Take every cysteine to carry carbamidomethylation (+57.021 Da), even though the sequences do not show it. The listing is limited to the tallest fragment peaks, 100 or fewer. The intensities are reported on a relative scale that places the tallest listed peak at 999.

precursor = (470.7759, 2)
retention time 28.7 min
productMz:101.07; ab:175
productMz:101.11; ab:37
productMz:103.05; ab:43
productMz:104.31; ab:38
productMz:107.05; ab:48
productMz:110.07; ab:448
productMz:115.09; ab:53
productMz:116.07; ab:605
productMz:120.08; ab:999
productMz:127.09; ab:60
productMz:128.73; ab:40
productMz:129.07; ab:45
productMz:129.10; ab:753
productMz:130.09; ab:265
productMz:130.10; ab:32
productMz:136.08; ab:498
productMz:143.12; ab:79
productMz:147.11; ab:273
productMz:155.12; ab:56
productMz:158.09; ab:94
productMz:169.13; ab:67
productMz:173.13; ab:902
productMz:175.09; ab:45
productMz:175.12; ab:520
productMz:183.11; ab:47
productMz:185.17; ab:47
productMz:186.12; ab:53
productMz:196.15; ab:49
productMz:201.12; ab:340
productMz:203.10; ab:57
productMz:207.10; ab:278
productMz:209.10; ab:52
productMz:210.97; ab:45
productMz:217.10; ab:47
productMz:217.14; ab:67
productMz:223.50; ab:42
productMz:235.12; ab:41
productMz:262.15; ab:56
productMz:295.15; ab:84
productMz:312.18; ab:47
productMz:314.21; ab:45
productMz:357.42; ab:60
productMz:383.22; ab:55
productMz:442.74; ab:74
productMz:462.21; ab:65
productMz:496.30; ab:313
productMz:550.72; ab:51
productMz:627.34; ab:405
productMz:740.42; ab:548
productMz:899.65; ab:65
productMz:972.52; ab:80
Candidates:
1. TVIMIAHR, probability 98%
Chemical formula: C41H73N13O10S
Backbone bonds with an ion: 6 of 7
Order taken from the database: T1-V2
Explained peaks:
y1: 175.12
y2: 312.18
y3: 383.22
y4: 496.30
y5: 627.34
y6: 740.42
b2: 201.12
b3: 314.21
y1-NH3: 158.09
y2-NH3: 295.15
b2-H2O: 183.11
a2: 173.13
int. AH: 209.10
imm. H: 110.07

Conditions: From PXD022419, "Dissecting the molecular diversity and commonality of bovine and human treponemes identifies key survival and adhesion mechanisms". The peptides result from digestion with trypsin. MS instrument: Q Exactive.